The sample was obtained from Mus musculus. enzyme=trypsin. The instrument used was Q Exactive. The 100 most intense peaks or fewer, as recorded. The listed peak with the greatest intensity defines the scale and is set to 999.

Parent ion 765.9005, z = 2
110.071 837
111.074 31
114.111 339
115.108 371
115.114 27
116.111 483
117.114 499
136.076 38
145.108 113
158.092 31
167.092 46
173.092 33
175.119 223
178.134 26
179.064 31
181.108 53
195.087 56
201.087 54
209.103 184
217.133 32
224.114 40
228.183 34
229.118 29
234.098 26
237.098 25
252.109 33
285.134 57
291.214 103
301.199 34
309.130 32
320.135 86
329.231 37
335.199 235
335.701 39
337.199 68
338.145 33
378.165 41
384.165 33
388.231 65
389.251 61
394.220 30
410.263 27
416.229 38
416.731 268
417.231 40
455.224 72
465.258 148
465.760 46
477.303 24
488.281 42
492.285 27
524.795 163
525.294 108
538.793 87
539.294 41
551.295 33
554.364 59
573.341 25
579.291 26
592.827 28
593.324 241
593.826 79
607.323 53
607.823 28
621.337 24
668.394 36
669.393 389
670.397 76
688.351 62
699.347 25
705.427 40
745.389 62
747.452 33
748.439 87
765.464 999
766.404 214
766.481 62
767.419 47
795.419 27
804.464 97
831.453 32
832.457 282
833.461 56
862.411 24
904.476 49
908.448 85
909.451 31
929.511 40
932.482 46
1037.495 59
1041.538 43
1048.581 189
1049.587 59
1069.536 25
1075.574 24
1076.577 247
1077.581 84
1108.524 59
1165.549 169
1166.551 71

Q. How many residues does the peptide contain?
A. 10 residues in total.

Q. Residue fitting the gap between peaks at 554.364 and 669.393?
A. Spacing 115.029 -> aspartate (D), residue mass 115.027.

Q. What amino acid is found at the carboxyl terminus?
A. Valine, V.

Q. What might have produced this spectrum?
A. {"[iTRAQ4plex]-HK[iTRAQ4plex]DYPFHAEV": "99%"}

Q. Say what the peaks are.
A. 110.071: Imm-H; 117.114: reporter; 116.111: reporter; 669.393: b3+; 115.108: reporter; 114.111: reporter; 832.457: b4+; 1076.577: b6+; 1048.581: a6+; 465.258: b5++; 145.108: tag ion; 804.464: a4+; 538.793: b6++; 320.135: internal HAE-H2O; 1077.581: b6+ 13C; 670.397: b3+ 13C; 455.224: y4+; 1049.587: a6+ 13C; 554.364: b2+; 833.461: b4+ 13C; 607.323: b7++; 465.760: b5++ 13C; 539.294: b6++ 13C; 929.511: b5+; 136.076: Imm-Y; 551.295: internal K[iTRAQ4plex]DY; 338.145: internal HAE; 111.074: Imm-H 13C; 229.118: y2-H2O+; 607.823: b7++ 13C; 115.114: reporter; 699.347: y6+; 862.411: y7+

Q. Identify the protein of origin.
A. Aldo-keto reductase family 1 member B1 (Akr1b1, P45376), residues 307 to 316.

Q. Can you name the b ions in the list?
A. b2, b3, b4, b5, b6 and b7.